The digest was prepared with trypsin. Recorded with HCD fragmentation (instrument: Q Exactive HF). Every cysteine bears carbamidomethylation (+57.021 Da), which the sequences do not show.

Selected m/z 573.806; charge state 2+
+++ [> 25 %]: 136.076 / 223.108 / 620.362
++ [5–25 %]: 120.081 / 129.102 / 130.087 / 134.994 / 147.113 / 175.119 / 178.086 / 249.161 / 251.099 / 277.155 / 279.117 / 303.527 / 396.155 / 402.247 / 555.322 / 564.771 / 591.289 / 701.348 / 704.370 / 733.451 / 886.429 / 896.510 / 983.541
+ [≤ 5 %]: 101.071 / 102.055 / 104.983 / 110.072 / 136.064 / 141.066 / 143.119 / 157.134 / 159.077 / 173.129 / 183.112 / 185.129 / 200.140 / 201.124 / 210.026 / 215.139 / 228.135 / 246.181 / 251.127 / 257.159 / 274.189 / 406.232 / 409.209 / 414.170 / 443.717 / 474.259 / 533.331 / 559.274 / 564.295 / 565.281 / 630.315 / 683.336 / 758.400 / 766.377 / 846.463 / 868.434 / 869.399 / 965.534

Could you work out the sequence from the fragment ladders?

The precursor ion (m/z 573.806, charge 2+) has a neutral mass of 1145.597 Da.

Reading the y ions from the C-terminus, with water plus a proton (19.018) as the start:
y1 147.113: +128.095 = K
y2 246.181: +99.068 = V
y ion 533.331: +287.150 = maybe M + R; order not shown
y ion 620.362: +87.031 = S
y ion 733.451: +113.089 = L/I
y ion 896.510: +163.059 = Y
y ion 983.541: +87.031 = S
What remains between the final y ion and the whole peptide (MH+)? 163.06 = Y

What the steps support is YSYLS[gap 287.150]VK; they leave the rest open. I and L are not distinguished.

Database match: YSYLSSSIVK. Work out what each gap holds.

287.150 Da is SSI, whose residues add up to 287.148.
The whole peptide comes to 1145.597 Da, against 1145.597 measured.

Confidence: 99%
Identified fragments: 129.102 [y(1)-H2O] | 130.087 [y(1)-NH3] | 136.076 [imm(Y)] | 147.113 [y(1)] | 173.129 [internal-LS-CO] | 183.112 [internal-LS-H2O] | 201.124 [internal-LS] | 223.108 [a(2)] | 246.181 [y(2)] | 249.161 [internal-YL-CO] | 277.155 [internal-YL] | 396.155 [b(3)-H2O] | 414.170 [b(3)] | 533.331 [y(5)] | 620.362 [y(6)] | 733.451 [y(7)] | 896.510 [y(8)] | 965.534 [y(9)-H2O] | 983.541 [y(9)]